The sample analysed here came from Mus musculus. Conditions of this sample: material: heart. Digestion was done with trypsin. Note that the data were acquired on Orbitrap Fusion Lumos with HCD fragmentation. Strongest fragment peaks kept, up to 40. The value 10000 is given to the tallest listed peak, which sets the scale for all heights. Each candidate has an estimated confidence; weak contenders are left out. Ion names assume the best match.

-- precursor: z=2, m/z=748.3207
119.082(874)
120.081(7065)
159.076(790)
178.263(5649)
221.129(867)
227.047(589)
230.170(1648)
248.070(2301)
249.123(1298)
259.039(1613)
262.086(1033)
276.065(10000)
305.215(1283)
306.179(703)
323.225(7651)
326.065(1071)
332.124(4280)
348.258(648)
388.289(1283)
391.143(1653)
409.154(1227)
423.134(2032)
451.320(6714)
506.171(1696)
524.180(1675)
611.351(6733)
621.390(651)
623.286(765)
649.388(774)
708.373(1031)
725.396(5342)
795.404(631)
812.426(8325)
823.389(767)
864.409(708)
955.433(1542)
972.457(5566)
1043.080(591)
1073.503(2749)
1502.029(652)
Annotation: y1 +K[+304.2071] 451.320, y2 +C[+57.0215] 611.351, y3 +N 725.396, y4 +S 812.426, y5 +C[+57.0215] 972.457, y6 +T 1073.503, b2 +DC[+57.0215] 276.065, b3 +F 423.134, b4 +T 524.180, y3-17 708.373, y4-17 795.404, y5-17 955.433, b4-18 506.171, a2 248.070, int(FT-28) 221.129, int(FT) 249.123, int(TC[+57.0215]) 262.086, int(C[+57.0215]FT-18) 391.143, int(C[+57.0215]FT) 409.154, immonium F 120.081, tag ion 305.215
Peptide: DC[+57.0215]FTC[+57.0215]SNC[+57.0215]K[+304.2071]
Probability: 0.99
PTMs: carbamidomethylation on C2, carbamidomethylation on C5, carbamidomethylation on C8 and a TMTpro tag on K9 | Calculated mass: 1494.6226 Da | Mass error: +2.8 ppm | Intensity explained: 69% | Bond coverage: 7 of 8 | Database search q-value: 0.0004 | Protein: Four and a half LIM domains protein 1 (Fhl1, P97447) | Species: Mus musculus | Neutral mass: 1494.627 Da